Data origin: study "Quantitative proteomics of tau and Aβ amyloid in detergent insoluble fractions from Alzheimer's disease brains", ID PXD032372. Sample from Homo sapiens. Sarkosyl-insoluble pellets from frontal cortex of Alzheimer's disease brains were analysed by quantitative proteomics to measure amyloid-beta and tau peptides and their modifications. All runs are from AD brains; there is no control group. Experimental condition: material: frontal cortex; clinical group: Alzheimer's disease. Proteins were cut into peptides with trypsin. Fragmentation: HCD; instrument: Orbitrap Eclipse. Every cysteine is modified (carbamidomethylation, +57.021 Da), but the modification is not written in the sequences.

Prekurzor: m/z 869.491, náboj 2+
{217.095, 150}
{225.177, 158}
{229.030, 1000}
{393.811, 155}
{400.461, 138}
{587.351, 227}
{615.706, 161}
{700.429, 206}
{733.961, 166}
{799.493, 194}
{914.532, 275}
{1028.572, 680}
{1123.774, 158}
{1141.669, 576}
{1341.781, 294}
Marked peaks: 587.351 y5; 700.429 y6; 799.493 y7; 914.532 y8; 1028.572 y9; 1141.669 y10; 1341.781 y12
Best match: LGPESLINDVLAELVR [0.90]
Chemical formula: C77H132N20O25
Theoretical neutral mass: 1736.9672 Da
Source protein: Probable ribonuclease ZC3H12B (ZC3H12B, Q5HYM0)
Location: 132-147
Organism: Homo sapiens
Neutral mass: 1736.967 Da